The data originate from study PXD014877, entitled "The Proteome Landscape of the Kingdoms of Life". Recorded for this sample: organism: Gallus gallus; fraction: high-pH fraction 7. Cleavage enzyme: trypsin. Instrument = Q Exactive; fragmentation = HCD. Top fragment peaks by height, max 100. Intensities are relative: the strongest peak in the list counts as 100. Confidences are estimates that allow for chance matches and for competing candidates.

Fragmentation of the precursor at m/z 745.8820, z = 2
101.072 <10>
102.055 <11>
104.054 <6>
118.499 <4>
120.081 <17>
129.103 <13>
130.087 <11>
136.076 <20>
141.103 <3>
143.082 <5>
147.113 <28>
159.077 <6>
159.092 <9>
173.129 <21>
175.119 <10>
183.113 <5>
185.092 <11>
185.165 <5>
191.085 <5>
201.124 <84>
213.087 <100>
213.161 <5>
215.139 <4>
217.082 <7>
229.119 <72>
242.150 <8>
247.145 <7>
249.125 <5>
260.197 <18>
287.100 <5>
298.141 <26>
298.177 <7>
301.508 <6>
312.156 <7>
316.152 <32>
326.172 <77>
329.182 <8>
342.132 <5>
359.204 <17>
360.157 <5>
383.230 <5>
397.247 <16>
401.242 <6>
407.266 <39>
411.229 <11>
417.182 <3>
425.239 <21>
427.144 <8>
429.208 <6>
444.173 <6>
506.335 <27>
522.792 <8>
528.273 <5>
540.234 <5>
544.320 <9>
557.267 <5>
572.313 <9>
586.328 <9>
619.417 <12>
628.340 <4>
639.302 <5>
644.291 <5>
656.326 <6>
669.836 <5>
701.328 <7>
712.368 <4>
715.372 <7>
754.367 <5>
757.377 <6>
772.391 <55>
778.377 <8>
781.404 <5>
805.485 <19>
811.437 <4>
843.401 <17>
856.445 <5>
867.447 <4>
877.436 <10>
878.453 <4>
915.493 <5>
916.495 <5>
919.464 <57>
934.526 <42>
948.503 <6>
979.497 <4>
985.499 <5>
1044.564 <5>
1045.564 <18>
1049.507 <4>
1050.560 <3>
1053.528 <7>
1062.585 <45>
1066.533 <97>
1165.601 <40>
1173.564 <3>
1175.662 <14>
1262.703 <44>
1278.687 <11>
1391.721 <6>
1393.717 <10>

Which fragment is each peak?
175.119 is y1; 359.204 is y3; 586.328 is y5; 715.372 is y6; 772.391 is y7; 919.464 is y8; 1066.533 is y9; 1165.601 is y10; 1278.687 is y11; 1393.717 is y12; 213.087 is b2; 326.172 is b3; 425.239 is b4; 572.313 is b5; 1049.507 is y9-17; 185.092 is a2; 298.177 is a3; 397.247 is a4; 102.055 is imm(E); 120.081 is imm(F)

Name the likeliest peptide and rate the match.
PDIVFFGENLPSR
Assignment confidence: almost certain